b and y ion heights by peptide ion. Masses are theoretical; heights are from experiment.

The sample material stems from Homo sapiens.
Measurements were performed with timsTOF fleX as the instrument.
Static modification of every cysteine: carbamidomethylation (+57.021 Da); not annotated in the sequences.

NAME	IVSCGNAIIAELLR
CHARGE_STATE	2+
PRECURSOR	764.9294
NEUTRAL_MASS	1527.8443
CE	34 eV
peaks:
peak 300.192 I=801 = b3
peak 401.287 I=594 = y3
peak 530.330 I=85 = y4
peak 601.367 I=217 = y5
peak 631.287 I=122 = b6
peak 702.324 I=377 = b7
peak 714.451 I=980 = y6
peak 815.408 I=452 = b8
peak 827.535 I=659 = y7
peak 898.572 I=999 = y8
peak 928.492 I=85 = b9
peak 999.529 I=85 = b10
peak 1012.615 I=207 = y9
peak 1069.636 I=415 = y10
peak 1229.667 I=207 = y11
peak 1316.699 I=217 = y12
END

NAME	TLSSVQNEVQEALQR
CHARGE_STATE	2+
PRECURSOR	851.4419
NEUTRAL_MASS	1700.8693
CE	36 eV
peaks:
peak 303.178 I=169 = y2
peak 416.262 I=999 = y3
peak 487.299 I=530 = y4
peak 488.271 I=108 = b5
peak 616.330 I=710 = b6
peak 616.341 I=806 = y5
peak 730.373 I=855 = b7
peak 744.400 I=927 = y6
peak 843.468 I=457 = y7
peak 859.416 I=638 = b8
peak 958.484 I=421 = b9
peak 972.511 I=602 = y8
peak 1086.543 I=566 = b10
peak 1086.554 I=470 = y9
peak 1214.612 I=229 = y10
peak 1215.585 I=421 = b11
peak 1313.681 I=144 = y11
peak 1400.713 I=518 = y12
peak 1487.745 I=578 = y13
END

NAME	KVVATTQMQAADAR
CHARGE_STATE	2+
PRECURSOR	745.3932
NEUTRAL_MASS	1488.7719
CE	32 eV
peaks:
peak 398.276 I=999 = b4
peak 432.220 I=820 = y4
peak 499.324 I=107 = b5
peak 503.257 I=785 = y5
peak 631.316 I=701 = y6
peak 728.430 I=559 = b7
peak 762.356 I=559 = y7
peak 859.471 I=701 = b8
peak 890.415 I=642 = y8
peak 991.463 I=571 = y9
peak 1092.510 I=416 = y10
peak 1129.603 I=440 = b11
peak 1163.547 I=309 = y11
peak 1244.630 I=107 = b12
peak 1262.616 I=595 = y12
peak 1315.667 I=809 = b13
END

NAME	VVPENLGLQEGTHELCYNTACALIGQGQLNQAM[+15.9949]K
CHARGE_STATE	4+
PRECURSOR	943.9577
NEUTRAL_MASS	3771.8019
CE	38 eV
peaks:
peak 294.148 I=533 = y2
peak 365.185 I=742 = y3
peak 493.244 I=913 = y4
peak 517.258 I=752 = y9^2
peak 545.769 I=619 = y10^2
peak 602.311 I=571 = y11^2
peak 607.287 I=999 = y5
peak 652.366 I=400 = b6
peak 720.371 I=628 = y6
peak 848.429 I=342 = y7
peak 888.933 I=638 = b16^2
peak 905.451 I=409 = y8
peak 970.465 I=285 = b17^2
peak 1033.510 I=457 = y9
peak 1090.531 I=552 = y10
peak 1113.528 I=504 = b20^2
peak 1193.544 I=666 = b21^2
peak 1203.615 I=799 = y11
peak 1229.062 I=809 = b22^2
peak 1285.604 I=124 = b23^2
peak 1342.146 I=571 = b24^2
peak 1387.736 I=333 = y13
peak 1561.229 I=619 = y28^2
END

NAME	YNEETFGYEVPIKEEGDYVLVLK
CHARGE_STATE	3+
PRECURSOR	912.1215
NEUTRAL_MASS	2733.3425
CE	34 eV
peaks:
peak 278.114 I=454 = b2
peak 407.156 I=434 = b3
peak 472.349 I=454 = y4
peak 536.199 I=838 = b4
peak 571.418 I=444 = y5
peak 637.246 I=726 = b5
peak 646.858 I=434 = y11^2
peak 734.481 I=515 = y6
peak 751.927 I=999 = y13^2
peak 784.315 I=464 = b6
peak 801.461 I=444 = y14^2
peak 841.336 I=535 = b7
peak 850.396 I=272 = b14^2
peak 865.982 I=737 = y15^2
peak 906.529 I=474 = y8
peak 914.917 I=646 = b15^2
peak 947.514 I=717 = y16^2
peak 976.025 I=474 = y17^2
peak 1004.400 I=474 = b8
peak 1035.572 I=192 = y9
peak 1049.559 I=414 = y18^2
peak 1100.083 I=646 = y19^2
peak 1164.604 I=767 = y20^2
peak 1164.615 I=494 = y10
peak 1188.550 I=535 = b20^2
peak 1229.125 I=585 = y21^2
peak 1232.511 I=414 = b10
peak 1294.626 I=333 = b22^2
END

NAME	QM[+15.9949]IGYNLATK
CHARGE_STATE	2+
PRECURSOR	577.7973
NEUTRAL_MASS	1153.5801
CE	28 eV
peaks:
peak 319.198 I=879 = y3
peak 432.282 I=639 = y4
peak 446.207 I=999 = b4
peak 546.325 I=893 = y5
peak 609.270 I=733 = b5
peak 709.388 I=440 = y6
peak 766.409 I=746 = y7
peak 879.493 I=293 = y8
peak 1008.482 I=693 = b9
END

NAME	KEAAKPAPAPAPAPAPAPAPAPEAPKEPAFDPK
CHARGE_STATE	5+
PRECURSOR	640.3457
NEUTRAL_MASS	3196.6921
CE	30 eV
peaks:
peak 516.795 I=648 = b11^2
peak 528.314 I=393 = b5
peak 600.840 I=914 = b13^2
peak 625.367 I=414 = b6
peak 663.340 I=670 = y12^2
peak 674.351 I=606 = y6
peak 684.885 I=967 = b15^2
peak 696.404 I=606 = b7
peak 747.385 I=999 = y14^2
peak 768.930 I=606 = b17^2
peak 831.430 I=861 = y16^2
peak 852.975 I=701 = b19^2
peak 864.494 I=808 = b9
peak 866.949 I=744 = y17^2
peak 1028.541 I=446 = y9
peak 1032.584 I=436 = b11
peak 1099.578 I=489 = y10
peak 1129.636 I=638 = b12
peak 1251.655 I=223 = y26^2
END

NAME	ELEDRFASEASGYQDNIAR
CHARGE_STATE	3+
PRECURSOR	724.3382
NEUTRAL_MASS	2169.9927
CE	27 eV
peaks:
peak 358.688 I=952 = y6^2
peak 372.177 I=273 = b3
peak 431.209 I=556 = b7^2
peak 440.220 I=716 = y7^2
peak 468.730 I=811 = y8^2
peak 473.283 I=113 = y4
peak 512.246 I=811 = y9^2
peak 539.246 I=858 = b9^2
peak 547.765 I=575 = y10^2
peak 574.765 I=839 = b10^2
peak 588.310 I=631 = y5
peak 612.286 I=669 = y11^2
peak 618.281 I=942 = b11^2
peak 643.305 I=207 = b5
peak 646.791 I=452 = b12^2
peak 716.369 I=980 = y6
peak 728.323 I=707 = b13^2
peak 790.373 I=254 = b6
peak 792.352 I=707 = b14^2
peak 861.410 I=990 = b7
peak 879.432 I=603 = y7
peak 900.419 I=462 = y16^2
peak 936.453 I=726 = y8
peak 948.442 I=283 = b8
peak 963.429 I=631 = b17^2
peak 964.940 I=999 = y17^2
peak 998.948 I=509 = b18^2
peak 1023.485 I=519 = y9
peak 1077.485 I=302 = b9
peak 1094.522 I=641 = y10
peak 1148.522 I=688 = b10
peak 1223.565 I=302 = y11
peak 1235.554 I=452 = b11
peak 1292.575 I=113 = b12
END